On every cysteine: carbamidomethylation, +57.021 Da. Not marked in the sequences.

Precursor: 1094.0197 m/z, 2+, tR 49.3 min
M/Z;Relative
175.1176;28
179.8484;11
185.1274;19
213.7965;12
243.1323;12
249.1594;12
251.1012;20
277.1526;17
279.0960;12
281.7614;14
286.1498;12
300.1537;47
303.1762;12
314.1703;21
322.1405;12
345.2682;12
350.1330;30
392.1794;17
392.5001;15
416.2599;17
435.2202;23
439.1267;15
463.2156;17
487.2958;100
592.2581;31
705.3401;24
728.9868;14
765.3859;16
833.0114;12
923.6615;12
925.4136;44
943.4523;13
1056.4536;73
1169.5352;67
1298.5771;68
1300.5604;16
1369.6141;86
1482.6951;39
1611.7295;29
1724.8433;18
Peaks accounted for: 175.12 (y1), 185.13 (b2), 243.13 (int(LE)), 249.16 (int(YL-CO)), 251.10 (int(DY-CO)), 277.15 (int(YL)), 279.10 (int(DY)), 286.15 (y2-NH3), 300.15 (b3), 303.18 (y2), 314.17 (int(ELA)), 350.13 (int(ADY)), 392.18 (int(DYL)), 416.26 (y3), 435.22 (a4), 439.13 (int(CYD)), 463.22 (b4), 487.30 (y4), 705.34 (b6), 765.39 (y6), 925.41 (y7), 1056.45 (y8), 1169.54 (y9), 1298.58 (y10), 1369.61 (y11), 1482.70 (y12), 1611.73 (y13)
Call: IADYLELAELMCYDALQR
Match probability: 99%
Not ruled out: none close
Precursor error: -6.4 ppm; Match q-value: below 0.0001; Source protein: succinate dehydrogenase (Fjoh_3325, A5FEM1); Residues the ladder does not order: I1-A2, Y13-D14

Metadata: Derived from Flavobacterium johnsoniae UW101. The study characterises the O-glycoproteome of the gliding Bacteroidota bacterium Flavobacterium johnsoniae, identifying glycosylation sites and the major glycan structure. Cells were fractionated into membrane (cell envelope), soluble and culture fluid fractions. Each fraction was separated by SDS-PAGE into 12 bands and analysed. Conditions of this sample: strain: UW101; material: soluble fraction; extract: SDS-PAGE gel bands, trypsin digest. The proteins were cleaved with trypsin. Instrument for these spectra: Orbitrap Fusion Lumos.